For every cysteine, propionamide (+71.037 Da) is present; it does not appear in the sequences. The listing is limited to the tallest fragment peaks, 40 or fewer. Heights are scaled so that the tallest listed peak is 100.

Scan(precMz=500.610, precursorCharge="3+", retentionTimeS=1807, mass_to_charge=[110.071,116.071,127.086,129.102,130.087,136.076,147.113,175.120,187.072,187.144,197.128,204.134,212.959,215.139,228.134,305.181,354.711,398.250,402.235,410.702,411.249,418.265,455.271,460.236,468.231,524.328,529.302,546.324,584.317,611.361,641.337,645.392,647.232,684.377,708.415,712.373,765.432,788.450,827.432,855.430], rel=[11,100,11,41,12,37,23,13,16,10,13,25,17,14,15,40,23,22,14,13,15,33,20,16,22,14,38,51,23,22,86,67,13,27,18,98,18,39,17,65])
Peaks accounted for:
147.113 y1
204.134 y2
305.181 y3
418.265 y4
546.324 y5
645.392 y6
788.450 y7
398.250 b3
455.271 b4
584.317 b5
641.337 b6
712.373 b7
855.430 b8
129.102 y1-H2O
130.087 y1-NH3
529.302 y5-NH3
127.086 b2-NH3++
684.377 a7
827.432 a8
187.072 internal-GE
187.144 internal-LT-CO
197.128 internal-LT-H2O
215.139 internal-LT
228.134 internal-VQ
Call: RLQGEGAE(+14.02)VQLTGK
Reliability: good, 90%
Explained intensity: 69% | Cleavages seen: 11 of 13 | Observed mass: 1498.808 Da | Stretches of unproven order: R1-Q3

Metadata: This one is from Bos taurus. Sample details: strain: German Holstein; material: kidney cortex and medulla; medium: total mixed ration, 15% crude protein. The digest was prepared with trypsin. Acquired on Q Exactive HF.